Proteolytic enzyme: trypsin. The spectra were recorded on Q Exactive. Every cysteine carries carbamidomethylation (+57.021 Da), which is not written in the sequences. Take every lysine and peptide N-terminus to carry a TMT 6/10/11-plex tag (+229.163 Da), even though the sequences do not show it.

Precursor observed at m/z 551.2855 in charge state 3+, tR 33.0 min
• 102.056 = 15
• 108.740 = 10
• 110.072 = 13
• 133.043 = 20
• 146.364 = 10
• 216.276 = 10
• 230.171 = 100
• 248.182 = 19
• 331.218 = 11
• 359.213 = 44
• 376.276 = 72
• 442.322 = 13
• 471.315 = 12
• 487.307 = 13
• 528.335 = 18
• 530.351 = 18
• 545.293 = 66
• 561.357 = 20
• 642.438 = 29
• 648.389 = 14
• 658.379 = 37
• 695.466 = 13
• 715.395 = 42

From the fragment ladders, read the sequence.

With m/z 551.2855 and charge 3+, the precursor has a neutral mass of 1650.835 Da.

From a start of water plus a proton (19.018), the y ions read from the C-terminal end:
y1 376.276: +357.258 = K(+229.16)
y3 561.357: +185.081 = possibly A + N, or G + Q
y4 648.389: +87.032 = S
End of the y ladder to MH+: 1003.45 = a gap (residues unknown)

b ladder from the N-terminus, baseline proton = 1.007:
b1 359.213: +358.206 = E with the terminal +229.16
b2 545.293: +186.080 = W
b3 658.379: +113.086 = L/I
b4 715.395: +57.016 = G

From b 715.395, y 648.389 and the neutral mass: 289.07 = possibly C(+57.02) + E

From these steps alone: EWLG[289.07]S[185.081]K. L stands for leucine or isoleucine, which have the same mass.

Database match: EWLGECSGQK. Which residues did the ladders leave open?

The gap of 289.07 is EC(+57.02), calculated 289.073.
The gap of 185.081 is GQ, calculated 185.080.
The peptide's calculated mass is 1650.844 Da.

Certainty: 99%
Explained peaks: y1 = 376.276; y3 = 561.357; y4 = 648.389; b1 = 359.213; b2 = 545.293; b3 = 658.379; b4 = 715.395; y2-NH3 = 487.307; a1 = 331.218; E immonium = 102.056; C(cam) immonium = 133.043; whole tag = 230.171